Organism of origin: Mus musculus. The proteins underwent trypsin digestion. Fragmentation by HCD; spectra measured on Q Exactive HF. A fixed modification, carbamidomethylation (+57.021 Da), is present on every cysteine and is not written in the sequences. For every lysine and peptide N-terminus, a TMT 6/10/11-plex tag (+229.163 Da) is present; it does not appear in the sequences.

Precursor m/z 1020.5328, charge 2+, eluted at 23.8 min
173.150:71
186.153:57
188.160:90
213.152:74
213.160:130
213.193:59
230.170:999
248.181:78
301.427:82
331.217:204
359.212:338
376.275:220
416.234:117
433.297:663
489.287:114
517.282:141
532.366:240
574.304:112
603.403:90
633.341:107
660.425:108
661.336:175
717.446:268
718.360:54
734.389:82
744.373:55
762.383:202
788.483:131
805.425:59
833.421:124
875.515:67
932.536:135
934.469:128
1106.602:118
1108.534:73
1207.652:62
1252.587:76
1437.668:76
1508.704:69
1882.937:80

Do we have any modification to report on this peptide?
No reportable modification.

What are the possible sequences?
- EGTGSTATSSGSAGGAVGK: 99%

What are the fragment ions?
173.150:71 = ?
186.153:57 = ?
188.160:90 = ?
213.152:74 = ?
213.160:130 = ?
213.193:59 = ?
230.170:999 = intact tag
248.181:78 = ?
301.427:82 = ?
331.217:204 = a1
359.212:338 = b1
376.275:220 = y1
416.234:117 = b2
433.297:663 = y2
489.287:114 = a3
517.282:141 = b3
532.366:240 = y3
574.304:112 = b4
603.403:90 = y4
633.341:107 = a5
660.425:108 = y5
661.336:175 = b5
717.446:268 = y6
718.360:54 = ?
734.389:82 = a6
744.373:55 = b6-H2O
762.383:202 = b6
788.483:131 = y7
805.425:59 = a7
833.421:124 = b7
875.515:67 = y8
932.536:135 = y9
934.469:128 = b8
1106.602:118 = y11
1108.534:73 = b10
1207.652:62 = y12
1252.587:76 = b12
1437.668:76 = b15
1508.704:69 = b16
1882.937:80 = ?

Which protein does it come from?
Eukaryotic translation initiation factor 3 subunit H (Eif3h, Q91WK2), residues 6 to 24 (shared; other genes: 1).

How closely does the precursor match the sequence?
Using the theoretical m/z of 1020.5341, one obtains an error of -1.3 ppm.

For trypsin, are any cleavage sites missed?
There are none.

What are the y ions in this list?
y1, y2, y3, y4, y5, y6, y7, y8, y9, y11 and y12.